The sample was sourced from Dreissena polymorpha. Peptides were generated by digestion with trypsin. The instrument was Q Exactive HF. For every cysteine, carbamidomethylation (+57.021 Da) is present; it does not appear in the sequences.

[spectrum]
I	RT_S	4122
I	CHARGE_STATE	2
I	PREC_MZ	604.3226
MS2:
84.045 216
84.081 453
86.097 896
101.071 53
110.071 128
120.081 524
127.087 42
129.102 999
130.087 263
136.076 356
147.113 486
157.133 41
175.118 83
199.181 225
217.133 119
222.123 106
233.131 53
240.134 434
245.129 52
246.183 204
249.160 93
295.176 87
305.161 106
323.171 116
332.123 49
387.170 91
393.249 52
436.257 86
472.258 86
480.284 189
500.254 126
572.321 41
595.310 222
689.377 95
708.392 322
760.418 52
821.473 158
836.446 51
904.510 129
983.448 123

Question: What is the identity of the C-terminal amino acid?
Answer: Lysine, i.e. K.

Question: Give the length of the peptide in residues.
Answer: Length: 10 residues.

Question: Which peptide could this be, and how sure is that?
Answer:
  [-17.0265]-QKM[+15.9949]ILDSFVK: 0.99

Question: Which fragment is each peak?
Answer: a1 at 84.045; Imm-K-NH3 at 84.081; Imm-L/I at 86.097; Imm-Q at 101.071; Imm-F at 120.081; y1-H2O at 129.102; y1-NH3 at 130.087; y1 at 147.113; b2-H2O at 222.123; b2 at 240.134; y2 at 246.183; b3-CH4SO at 323.171; b3 at 387.170; y3 at 393.249; b4-CH4SO at 436.257; a4 at 472.258; y4 at 480.284; b4 at 500.254; precursor-CH4SO^2 at 572.321; y5 at 595.310; y6 at 708.392; y7 at 821.473; y8-CH4SO at 904.510

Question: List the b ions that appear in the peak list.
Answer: b2, b3 and b4.

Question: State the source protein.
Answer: Alpha-2-macroglobulin (DPMN_107739, A0A9D4K7I7), residues 1687 to 1696.